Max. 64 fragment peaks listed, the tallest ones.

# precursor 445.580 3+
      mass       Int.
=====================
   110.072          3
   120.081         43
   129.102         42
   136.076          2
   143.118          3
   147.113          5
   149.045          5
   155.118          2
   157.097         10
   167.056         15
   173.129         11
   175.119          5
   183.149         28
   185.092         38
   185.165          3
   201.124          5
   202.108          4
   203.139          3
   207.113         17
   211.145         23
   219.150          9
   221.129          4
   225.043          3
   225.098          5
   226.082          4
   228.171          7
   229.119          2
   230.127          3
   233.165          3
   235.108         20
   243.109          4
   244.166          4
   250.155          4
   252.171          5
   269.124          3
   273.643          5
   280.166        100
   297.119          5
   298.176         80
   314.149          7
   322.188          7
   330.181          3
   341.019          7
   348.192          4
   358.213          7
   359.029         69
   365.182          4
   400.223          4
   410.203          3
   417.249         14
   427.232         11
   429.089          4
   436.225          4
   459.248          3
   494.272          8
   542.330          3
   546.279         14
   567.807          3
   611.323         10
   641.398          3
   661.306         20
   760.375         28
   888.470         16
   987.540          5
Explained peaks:
175.12 y1
322.19 y2
459.25 y3
230.13 y3²⁺
546.28 y4
273.64 y4²⁺
661.31 y5
760.38 y6
888.47 y7
987.54 y8
494.27 y8²⁺
567.81 y9²⁺
611.32 y10²⁺
201.12 b2
348.19 b3
436.23 y7-NH3²⁺
330.18 b3-H2O
173.13 a2
110.07 imm(H)
120.08 imm(F)
Likeliest peptide: LSFVKVDSHFR
Conf.: 99%
PTMs: none | Theoretical neutral mass: 1333.7143 Da | Share of listed intensity explained: 25% | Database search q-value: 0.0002 | Species: Homo sapiens | Observed mass: 1333.718 Da

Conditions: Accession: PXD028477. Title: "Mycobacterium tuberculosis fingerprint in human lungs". Species in the dataset: Homo sapiens and Mycobacterium tuberculosis H37Rv. Recorded for this sample: material: exhaled breath condensate; extract: total protein, trypsin digest. Digestion protease: trypsin. Acquisition was done on Q Exactive HF-X.